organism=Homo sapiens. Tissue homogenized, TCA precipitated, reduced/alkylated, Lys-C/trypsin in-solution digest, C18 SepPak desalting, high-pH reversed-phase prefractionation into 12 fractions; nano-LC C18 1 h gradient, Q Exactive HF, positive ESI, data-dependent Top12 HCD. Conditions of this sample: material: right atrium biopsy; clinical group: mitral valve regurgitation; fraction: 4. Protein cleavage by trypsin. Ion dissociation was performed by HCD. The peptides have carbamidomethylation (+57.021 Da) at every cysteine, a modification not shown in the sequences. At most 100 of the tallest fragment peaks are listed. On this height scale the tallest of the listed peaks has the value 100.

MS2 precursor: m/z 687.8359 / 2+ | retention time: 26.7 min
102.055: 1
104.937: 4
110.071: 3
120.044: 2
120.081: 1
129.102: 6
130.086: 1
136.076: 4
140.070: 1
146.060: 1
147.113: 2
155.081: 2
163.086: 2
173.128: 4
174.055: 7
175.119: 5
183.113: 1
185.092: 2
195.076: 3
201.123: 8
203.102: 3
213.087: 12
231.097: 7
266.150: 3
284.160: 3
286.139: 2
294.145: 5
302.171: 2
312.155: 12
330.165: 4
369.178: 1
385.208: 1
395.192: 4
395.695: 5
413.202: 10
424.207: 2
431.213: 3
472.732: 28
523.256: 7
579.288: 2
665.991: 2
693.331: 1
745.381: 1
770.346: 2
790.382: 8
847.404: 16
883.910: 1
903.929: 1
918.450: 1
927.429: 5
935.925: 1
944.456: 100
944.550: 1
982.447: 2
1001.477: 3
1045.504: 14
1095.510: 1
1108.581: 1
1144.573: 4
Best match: ETVTPGPNFQER
Estimated probability: 99%
Mass error: -0.2 ppm | Cleavages seen: 8 of 11 | Source protein: Palmdelphin (PALMD, Q9NP74) | Location: 275-286 | Neutral mass: 1373.657 Da
Annotated peaks: 175.119: y1, 579.288: y4, 693.331: y5, 790.382: y6, 395.695: y6 2+, 847.404: y7, 424.207: y7 2+, 944.456: y8, 472.732: y8 2+, 1045.504: y9, 523.256: y9 2+, 1144.573: y10, 231.097: b2, 330.165: b3, 431.213: b4, 927.429: y8-NH3, 213.087: b2-H2O, 312.155: b3-H2O, 413.202: b4-H2O, 102.055: a1, 203.102: a2, 302.171: a3, 155.081: int(PG), 173.128: int(TV-CO), 183.113: int(TV-H2O), 201.123: int(TV), 120.081: F immonium